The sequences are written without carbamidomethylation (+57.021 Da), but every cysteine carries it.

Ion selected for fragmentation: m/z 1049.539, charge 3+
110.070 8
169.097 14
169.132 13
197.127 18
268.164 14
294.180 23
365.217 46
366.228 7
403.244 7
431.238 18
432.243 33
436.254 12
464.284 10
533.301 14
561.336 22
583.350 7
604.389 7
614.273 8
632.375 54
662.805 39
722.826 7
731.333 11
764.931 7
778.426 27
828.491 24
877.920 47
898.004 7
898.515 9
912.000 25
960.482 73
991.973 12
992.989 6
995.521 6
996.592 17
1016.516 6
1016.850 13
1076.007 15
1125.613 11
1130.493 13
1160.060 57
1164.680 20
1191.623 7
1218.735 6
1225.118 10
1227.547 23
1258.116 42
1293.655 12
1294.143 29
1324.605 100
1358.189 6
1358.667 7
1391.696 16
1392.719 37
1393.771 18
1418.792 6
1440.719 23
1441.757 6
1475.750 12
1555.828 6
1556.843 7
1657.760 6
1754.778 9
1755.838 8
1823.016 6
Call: VPAPPVAPVPAPAPMPPVHPPPPMEDEPTSK
Estimated probability: 95%
Modified residues: none
Chemical formula: C145H224N34O40S2
Calculated monoisotopic mass: 3145.5981 Da
Cleavages seen: 17 of 30
Measured neutral mass: 3145.595 Da
Peak annotations: 110.070 = immonium H, 169.097 = internal PA, 169.132 = a2, 197.127 = b2, 268.164 = b3, 294.180 = internal PPV, 365.217 = b4, 431.238 = internal PPVH, 432.243 = y4, 464.284 = internal PVAPV, 561.336 = b6, 614.273 = y11^2, 632.375 = b7, 662.805 = y12^2, 722.826 = y13-NH3^2, 731.333 = y13^2, 828.491 = b9, 877.920 = y16^2, 912.000 = b19^2, 960.482 = y28^3, 991.973 = y18^2, 996.592 = b11, 1016.516 = y30^3, 1016.850 = y30^3 iso1, 1076.007 = y20^2, 1130.493 = y10, 1160.060 = y22^2, 1164.680 = b13, 1227.547 = y11, 1258.116 = y24^2, 1293.655 = b26^2, 1324.605 = y12, 1358.189 = b27^2, 1391.696 = y27^2, 1475.750 = y29^2, 1657.760 = y15, 1823.016 = b19

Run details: Organism(s): Homo sapiens. Fragmentation technique: HCD.